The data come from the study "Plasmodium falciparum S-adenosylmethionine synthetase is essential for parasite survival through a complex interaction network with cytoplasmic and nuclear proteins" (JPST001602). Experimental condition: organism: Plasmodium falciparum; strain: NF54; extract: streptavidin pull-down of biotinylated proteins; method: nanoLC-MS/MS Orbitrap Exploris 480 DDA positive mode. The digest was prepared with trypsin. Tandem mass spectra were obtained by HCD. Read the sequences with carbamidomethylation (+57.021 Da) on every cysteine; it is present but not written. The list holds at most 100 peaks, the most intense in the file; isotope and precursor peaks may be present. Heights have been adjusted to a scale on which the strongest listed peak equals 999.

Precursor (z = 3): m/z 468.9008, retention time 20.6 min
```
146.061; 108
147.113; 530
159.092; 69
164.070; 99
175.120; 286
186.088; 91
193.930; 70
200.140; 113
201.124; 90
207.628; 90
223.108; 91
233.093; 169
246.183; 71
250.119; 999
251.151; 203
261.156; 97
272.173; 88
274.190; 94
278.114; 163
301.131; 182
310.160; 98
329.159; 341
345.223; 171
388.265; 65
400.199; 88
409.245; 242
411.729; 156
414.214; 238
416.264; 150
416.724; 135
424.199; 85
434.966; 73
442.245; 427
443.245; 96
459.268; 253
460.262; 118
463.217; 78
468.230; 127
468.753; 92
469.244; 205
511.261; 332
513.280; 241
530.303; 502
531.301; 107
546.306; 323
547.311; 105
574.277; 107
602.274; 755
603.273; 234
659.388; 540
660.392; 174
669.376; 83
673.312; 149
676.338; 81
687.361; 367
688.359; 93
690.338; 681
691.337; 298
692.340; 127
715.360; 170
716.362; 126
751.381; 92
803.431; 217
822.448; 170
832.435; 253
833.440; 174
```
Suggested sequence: RGDICICNAAVR (0.99)
Modifications: only the fixed ones
Calculated mass: 1403.6762 Da
Error: +3.1 ppm
Cleavages seen: 9 of 11
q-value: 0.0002
Assignments: 602.274 b5, 690.338 y6, 530.303 y5, 442.245 b4, 687.361 a6, 329.159 b3, 691.337 y6 M+1, 175.120 y1, 513.280 y5-NH3, 603.273 b5 M+1, 803.431 y7, 345.223 y3, 715.360 b6, 416.264 y4, 673.312 y6-NH3, 692.340 y6 M+2, 716.362 b6 M+1, 531.301 y5 M+1, 574.277 a5, 443.245 b4 M+1, 274.190 y2, 688.359 a6 M+1